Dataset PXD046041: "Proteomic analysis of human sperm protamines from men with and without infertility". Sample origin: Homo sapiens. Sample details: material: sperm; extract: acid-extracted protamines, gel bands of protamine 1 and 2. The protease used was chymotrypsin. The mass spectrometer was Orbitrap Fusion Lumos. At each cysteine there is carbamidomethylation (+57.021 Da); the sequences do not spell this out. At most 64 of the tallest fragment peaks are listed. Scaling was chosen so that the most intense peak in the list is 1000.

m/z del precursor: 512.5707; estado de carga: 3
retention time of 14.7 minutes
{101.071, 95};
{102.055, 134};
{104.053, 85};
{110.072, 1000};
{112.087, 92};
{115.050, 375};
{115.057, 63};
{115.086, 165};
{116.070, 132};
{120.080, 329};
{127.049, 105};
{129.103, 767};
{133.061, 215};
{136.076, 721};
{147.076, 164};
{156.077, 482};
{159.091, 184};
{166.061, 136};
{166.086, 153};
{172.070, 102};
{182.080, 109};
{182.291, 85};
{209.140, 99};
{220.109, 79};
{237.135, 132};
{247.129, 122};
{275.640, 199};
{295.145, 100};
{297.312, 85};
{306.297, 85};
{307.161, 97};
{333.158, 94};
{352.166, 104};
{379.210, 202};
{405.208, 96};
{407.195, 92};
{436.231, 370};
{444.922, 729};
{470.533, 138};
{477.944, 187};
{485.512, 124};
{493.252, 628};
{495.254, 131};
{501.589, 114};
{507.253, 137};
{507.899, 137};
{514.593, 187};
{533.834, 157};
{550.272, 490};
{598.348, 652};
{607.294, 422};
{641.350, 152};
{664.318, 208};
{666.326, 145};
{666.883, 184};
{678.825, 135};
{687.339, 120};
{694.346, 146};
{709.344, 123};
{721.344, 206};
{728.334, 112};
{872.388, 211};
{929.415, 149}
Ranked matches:
1. YSRFSSSGGGGGGGRF [firm, 99%]
Molecular formula: C65H94N22O22
Calculated mass: 1534.6913 Da
Error: -0.7 ppm
Matched intensity: 34%
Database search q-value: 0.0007
Taxon: Homo sapiens
Specificity: one end was not made by the enzyme
Order not fixed by the main ion series: Y1-S6, G14-R15
Peak identities: 112.087 [Imm-R-NH3]; 120.080 [Imm-F]; 136.076 [Imm-Y]; 166.086 [y1]; 172.070 [int. GGG]; 247.129 [y5²⁺]; 275.640 [y6²⁺]; 379.210 [y3]; 436.231 [y4]; 493.252 [y5]; 550.272 [y6]; 607.294 [y7]; 664.318 [y8]; 721.344 [y9]; 728.334 [b6]; 872.388 [b8]; 929.415 [b9]